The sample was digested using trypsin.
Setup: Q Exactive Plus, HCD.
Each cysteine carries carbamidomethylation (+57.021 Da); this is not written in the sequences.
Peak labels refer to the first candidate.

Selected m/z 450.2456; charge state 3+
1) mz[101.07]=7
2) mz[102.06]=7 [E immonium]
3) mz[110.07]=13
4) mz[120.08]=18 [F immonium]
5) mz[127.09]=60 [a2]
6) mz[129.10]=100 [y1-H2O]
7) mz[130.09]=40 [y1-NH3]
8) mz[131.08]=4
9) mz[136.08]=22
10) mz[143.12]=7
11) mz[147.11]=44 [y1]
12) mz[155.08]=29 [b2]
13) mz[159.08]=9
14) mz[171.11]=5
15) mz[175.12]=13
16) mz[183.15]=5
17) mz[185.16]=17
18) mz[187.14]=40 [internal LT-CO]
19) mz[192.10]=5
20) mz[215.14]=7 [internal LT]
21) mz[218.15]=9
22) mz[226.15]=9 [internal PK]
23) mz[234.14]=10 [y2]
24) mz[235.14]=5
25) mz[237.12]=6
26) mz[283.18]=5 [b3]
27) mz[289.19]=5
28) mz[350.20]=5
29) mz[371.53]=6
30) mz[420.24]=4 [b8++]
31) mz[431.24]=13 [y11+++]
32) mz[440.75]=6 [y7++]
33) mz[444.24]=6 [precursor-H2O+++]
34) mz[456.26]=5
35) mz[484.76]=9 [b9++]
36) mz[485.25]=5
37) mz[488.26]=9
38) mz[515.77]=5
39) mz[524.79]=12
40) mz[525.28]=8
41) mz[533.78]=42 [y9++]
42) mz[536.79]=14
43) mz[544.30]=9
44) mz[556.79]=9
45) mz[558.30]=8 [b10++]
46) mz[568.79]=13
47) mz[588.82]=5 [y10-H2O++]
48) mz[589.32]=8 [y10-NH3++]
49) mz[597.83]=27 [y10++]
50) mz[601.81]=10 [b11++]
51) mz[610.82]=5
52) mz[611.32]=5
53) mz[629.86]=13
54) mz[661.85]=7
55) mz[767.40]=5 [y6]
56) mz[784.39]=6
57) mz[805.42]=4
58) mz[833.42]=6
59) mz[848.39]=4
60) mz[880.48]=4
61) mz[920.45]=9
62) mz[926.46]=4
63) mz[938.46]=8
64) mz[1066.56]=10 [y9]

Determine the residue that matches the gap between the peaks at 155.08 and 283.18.
Observed difference: 128.10. Matching residue: lysine (K). Residue mass: 128.09.

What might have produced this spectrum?
GPKGELTREFSK
ID confidence: almost certain